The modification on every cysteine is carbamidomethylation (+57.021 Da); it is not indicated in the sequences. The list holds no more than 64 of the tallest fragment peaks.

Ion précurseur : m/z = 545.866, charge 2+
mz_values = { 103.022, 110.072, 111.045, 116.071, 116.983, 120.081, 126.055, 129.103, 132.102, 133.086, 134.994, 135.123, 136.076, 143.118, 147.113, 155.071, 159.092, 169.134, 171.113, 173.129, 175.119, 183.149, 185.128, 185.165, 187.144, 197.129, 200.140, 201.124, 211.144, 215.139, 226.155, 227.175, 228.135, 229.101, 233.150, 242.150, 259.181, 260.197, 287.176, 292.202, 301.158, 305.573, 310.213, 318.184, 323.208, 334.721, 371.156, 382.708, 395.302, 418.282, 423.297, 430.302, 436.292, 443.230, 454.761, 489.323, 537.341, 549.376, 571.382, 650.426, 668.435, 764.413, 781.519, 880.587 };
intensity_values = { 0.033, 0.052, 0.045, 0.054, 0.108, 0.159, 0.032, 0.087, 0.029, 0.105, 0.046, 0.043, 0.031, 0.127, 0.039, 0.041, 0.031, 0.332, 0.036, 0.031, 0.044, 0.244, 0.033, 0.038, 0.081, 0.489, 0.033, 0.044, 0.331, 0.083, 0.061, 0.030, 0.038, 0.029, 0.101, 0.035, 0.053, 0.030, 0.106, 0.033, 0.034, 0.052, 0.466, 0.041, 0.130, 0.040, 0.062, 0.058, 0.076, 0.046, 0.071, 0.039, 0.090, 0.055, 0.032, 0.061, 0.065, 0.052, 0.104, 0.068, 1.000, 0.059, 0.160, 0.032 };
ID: LPVLPPKLTL [almost certain]
Modifications: none
Molecular formula: C54H95N11O12
Calculated monoisotopic mass: 1089.7162 Da
Bond coverage: 7 of 9
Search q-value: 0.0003
From protein: Mimecan (Ogn, Q62000)
Organism: Mus musculus
Peptide ends: one end was not made by the enzyme
Order taken from the database: P6-L8
Fragment assignments: y1 at 132.102; internal PV-28 at 169.134; a2 at 183.149; internal PV at 197.129; b2 at 211.144; y2-18 at 215.139; internal PK at 226.155; y2 at 233.150; b3-18 at 292.202; b3 at 310.213; internal PPK at 323.208; y6^2+ at 334.721; a4 at 395.302; b4 at 423.297; internal LPPK at 436.292; y9^2+ at 489.323; internal PPKLT at 537.341; y5 at 571.382; y6-18 at 650.426; y6 at 668.435; y7 at 781.519; y8 at 880.587

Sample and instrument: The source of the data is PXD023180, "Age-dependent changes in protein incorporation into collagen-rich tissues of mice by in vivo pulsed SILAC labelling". The specimen is from Mus musculus. Recorded for this sample: treatment: pulsed SILAC heavy lysine diet. Proteolytic enzyme: trypsin. Fragmentation was done with HCD.